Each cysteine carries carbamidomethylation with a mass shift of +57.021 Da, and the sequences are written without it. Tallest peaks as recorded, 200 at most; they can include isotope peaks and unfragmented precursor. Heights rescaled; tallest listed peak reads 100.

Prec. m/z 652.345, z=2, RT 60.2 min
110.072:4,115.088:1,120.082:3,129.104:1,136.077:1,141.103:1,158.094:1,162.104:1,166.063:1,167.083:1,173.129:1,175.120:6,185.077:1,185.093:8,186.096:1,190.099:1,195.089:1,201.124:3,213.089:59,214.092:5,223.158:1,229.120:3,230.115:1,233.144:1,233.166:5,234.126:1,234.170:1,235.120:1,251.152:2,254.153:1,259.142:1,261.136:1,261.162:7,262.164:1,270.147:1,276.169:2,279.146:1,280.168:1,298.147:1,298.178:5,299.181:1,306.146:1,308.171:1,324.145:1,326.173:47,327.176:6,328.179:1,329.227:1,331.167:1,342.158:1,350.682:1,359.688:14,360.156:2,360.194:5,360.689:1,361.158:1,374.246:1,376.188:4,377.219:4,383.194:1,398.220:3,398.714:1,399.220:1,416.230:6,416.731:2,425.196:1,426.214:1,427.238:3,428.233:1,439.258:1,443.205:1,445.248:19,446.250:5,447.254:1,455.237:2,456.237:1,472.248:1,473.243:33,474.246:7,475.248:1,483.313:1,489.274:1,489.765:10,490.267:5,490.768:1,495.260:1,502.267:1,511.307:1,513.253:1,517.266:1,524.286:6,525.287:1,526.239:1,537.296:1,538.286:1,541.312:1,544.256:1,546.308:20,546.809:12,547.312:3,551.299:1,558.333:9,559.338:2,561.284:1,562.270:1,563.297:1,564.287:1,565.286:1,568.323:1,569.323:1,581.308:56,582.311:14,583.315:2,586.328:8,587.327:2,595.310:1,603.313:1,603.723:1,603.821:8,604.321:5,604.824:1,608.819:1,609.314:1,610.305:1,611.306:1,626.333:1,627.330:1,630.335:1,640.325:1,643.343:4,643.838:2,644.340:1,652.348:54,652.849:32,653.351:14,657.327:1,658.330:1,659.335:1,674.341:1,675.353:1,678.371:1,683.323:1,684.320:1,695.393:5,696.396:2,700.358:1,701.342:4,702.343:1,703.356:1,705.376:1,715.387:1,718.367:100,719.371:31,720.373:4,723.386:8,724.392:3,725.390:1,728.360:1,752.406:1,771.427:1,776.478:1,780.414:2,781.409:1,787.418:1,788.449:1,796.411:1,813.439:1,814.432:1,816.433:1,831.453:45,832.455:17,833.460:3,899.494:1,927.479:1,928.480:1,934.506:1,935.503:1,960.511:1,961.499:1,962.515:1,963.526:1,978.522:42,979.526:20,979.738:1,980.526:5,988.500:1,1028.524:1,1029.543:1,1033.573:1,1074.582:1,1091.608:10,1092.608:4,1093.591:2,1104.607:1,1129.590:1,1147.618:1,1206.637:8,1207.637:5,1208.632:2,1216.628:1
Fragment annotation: 110.072 = Imm-H, 120.082 = Imm-F, 158.094 = y1-17, 175.120 = y1, 185.093 = a2, 186.096 = a2+i, 195.089 = int(HG), 201.124 = int(DI-28), 213.089 = b2, 214.092 = b2+i, 223.158 = int(IH-28), 229.120 = int(DI), 233.166 = int(IF-28), 234.170 = int(IF-28)+i, 251.152 = int(IH), 259.142 = y2-17, 261.162 = int(IF), 262.164 = int(IF)+i, 276.169 = y2, 298.178 = a3, 299.181 = a3+i, 306.146 = int(GFT), 308.171 = int(IHG), 326.173 = b3, 327.176 = b3+i, 328.179 = b3+2i, 342.158 = int(HGF), 350.682 = y6-18^2, 359.688 = y6^2, 360.194 = y3-17, 374.246 = int(IFI), 376.188 = int(DIF), 377.219 = y3, 398.220 = int(FIH), 399.220 = int(FIH)+i, 416.230 = y7^2, 416.731 = y7^2+i, 443.205 = int(HGFT), 445.248 = a4, 446.250 = a4+i, 447.254 = a4+2i, 455.237 = b4-18, 456.237 = b4-18+i, 473.243 = b4, 474.246 = b4+i, 475.248 = b4+2i, 489.274 = int(DIFI), 489.765 = y8^2, 490.267 = y8^2+i, 490.768 = y8^2+2i, 511.307 = int(IFIH), 524.286 = y4, 525.287 = y4+i, 546.308 = y9^2, 546.809 = y9^2+i, 547.312 = y9^2+2i, 558.333 = a5, 559.338 = a5+i, 563.297 = y5-18, 564.287 = y5-17, 565.286 = y5-17+i, 568.323 = b5-18, 569.323 = b5-18+i, 581.308 = y5, 582.311 = y5+i, 583.315 = y5+2i, 586.328 = b5, 587.327 = b5+i, 595.310 = y10-17^2, 603.821 = y10^2, 604.321 = y10^2+i, 604.824 = y10^2+2i, 643.343 = prec-18^2, 652.348 = prec^2, 652.849 = prec^2+i, 653.351 = prec^2+2i, 695.393 = a6, 696.396 = a6+i, 700.358 = y6-18, 701.342 = y6-17, 702.343 = y6-17+i, 705.376 = b6-18, 718.367 = y6, 719.371 = y6+i, 720.373 = y6+2i, 723.386 = b6, 724.392 = b6+i, 725.390 = b6+2i, 780.414 = b7, 813.439 = y7-18, 814.432 = y7-17, 831.453 = y7, 832.455 = y7+i, 833.460 = y7+2i, 927.479 = b8, 928.480 = b8+i, 960.511 = y8-18, 961.499 = y8-17, 978.522 = y8, 979.526 = y8+i, 980.526 = y8+2i, 1028.524 = b9, 1074.582 = y9-17, 1091.608 = y9, 1092.608 = y9+i, 1206.637 = y10, 1207.637 = y10+i, 1208.632 = y10+2i
Peptide matches: {"PDIFIHGFTTR": "99%"}
Mods: none; Formula: C61H90N16O16; Calculated mass: 1302.6721 Da; Intensity explained: 95%; Cleavages seen: 10 of 10; Protein match: Purine nucleoside phosphorylase LACC1 (LACC1, Q8IV20); Taxon: Homo sapiens

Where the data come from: Origin (species): Homo sapiens. Spectra were acquired by HCD fragmentation.